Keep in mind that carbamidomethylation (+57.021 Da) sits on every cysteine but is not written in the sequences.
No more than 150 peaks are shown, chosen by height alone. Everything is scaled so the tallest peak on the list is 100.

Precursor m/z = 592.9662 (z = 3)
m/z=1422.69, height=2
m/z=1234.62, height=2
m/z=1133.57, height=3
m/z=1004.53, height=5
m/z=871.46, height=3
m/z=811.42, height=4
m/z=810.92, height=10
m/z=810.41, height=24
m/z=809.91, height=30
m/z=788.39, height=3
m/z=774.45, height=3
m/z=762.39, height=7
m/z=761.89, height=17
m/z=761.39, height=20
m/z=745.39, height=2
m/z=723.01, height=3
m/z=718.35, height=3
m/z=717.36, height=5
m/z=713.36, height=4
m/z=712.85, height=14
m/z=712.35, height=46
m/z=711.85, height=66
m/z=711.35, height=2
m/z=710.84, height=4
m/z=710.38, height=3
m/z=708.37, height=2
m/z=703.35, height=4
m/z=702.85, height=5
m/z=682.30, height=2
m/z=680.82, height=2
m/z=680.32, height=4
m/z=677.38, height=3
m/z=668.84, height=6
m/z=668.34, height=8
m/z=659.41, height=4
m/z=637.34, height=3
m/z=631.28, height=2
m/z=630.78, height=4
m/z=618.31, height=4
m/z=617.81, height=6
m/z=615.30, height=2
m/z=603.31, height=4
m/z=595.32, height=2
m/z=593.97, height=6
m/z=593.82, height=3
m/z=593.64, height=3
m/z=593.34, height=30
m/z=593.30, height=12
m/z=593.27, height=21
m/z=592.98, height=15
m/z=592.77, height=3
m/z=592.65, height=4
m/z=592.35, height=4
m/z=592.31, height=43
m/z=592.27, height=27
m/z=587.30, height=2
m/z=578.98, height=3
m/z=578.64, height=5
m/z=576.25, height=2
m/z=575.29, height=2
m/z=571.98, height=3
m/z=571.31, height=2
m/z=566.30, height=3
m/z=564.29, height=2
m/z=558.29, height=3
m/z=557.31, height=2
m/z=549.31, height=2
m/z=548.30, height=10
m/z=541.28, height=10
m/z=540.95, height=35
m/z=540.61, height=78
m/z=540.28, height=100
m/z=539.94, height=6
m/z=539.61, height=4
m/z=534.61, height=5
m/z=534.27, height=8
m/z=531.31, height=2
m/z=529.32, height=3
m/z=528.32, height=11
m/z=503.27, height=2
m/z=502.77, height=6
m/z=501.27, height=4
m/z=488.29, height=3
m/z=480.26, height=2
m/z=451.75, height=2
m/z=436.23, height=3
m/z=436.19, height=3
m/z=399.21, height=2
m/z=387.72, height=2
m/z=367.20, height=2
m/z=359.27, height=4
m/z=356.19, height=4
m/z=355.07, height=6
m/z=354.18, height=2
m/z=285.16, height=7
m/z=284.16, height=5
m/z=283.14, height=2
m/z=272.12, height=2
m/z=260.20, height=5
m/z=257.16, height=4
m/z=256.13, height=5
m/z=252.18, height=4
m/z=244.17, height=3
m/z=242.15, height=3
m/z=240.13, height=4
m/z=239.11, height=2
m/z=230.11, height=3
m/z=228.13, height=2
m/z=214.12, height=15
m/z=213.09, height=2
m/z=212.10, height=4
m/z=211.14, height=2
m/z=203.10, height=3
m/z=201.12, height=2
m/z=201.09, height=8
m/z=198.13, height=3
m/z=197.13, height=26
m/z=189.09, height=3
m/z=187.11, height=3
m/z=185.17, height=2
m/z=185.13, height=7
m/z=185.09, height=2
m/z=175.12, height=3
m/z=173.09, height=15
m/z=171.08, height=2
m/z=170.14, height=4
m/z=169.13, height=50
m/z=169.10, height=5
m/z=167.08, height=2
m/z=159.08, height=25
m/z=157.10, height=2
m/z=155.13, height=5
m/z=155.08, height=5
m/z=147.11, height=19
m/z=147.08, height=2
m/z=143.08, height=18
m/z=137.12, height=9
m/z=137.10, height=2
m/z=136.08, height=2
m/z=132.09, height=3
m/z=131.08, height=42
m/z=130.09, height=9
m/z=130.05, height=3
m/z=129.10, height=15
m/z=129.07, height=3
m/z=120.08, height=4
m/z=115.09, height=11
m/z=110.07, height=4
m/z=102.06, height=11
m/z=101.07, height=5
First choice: SAPVSTTETEDKGDVIK (confidence 99%)
Chemical formula: C74H125N19O31 | Monoisotopic mass: 1775.8789 Da | Error: -1.2 ppm | Source protein: Intermembrane lipid transfer protein VPS13A (VPS13A, Q96RL7) | Residues: 1021-1037 | Organism: Homo sapiens
Peak assignments: y1 (147.11) | y2 (260.20) | y3 (359.27) | y5 (531.31) | y6 (659.41) | y7(2+) (387.72) | y9 (1004.53) | y9(2+) (502.77) | y10 (1133.57) | y11 (1234.62) | y11(2+) (617.81) | y12(2+) (668.34) | y13 (1422.69) | y13(2+) (711.85) | y14(2+) (761.39) | y15(2+) (809.91) | y15(3+) (540.28) | b2 (159.08) | b3 (256.13) | y1-H2O (129.10) | y1-NH3 (130.09) | y10-H2O(2+) (558.29) | y13-H2O(2+) (702.85) | a2 (131.08) | a3 (228.13) | int(GDV) (272.12) | int(PVS) (284.16) | int(PVSTTE) (615.30) | imm(E) (102.06) | a2 M+1 (132.09) | y9(2+) M+1 (503.27) | y15(3+) M+1 (540.61) | y15(3+) M+2 (540.95) | y15(3+) M+3 (541.28) | y11(2+) M+1 (618.31) | y12(2+) M+1 (668.84) | y13-H2O(2+) M+1 (703.35) | y13(2+) M+1 (712.35) | y13(2+) M+2 (712.85) | y13(2+) M+3 (713.36) | y14(2+) M+1 (761.89) | y14(2+) M+2 (762.39) | y15(2+) M+1 (810.41) | y15(2+) M+2 (810.92) | y15(2+) M+3 (811.42)

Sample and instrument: Origin (species): Homo sapiens. Sample conditions: material: cells; strain: 143B.TK- and its rho0 derivative (mixed); method: SILAC labelling, Q Exactive; silac mix: rho0 cells versus parental 143B.TK- cells. Proteolytic enzyme: trypsin. Fragmentation was done with HCD.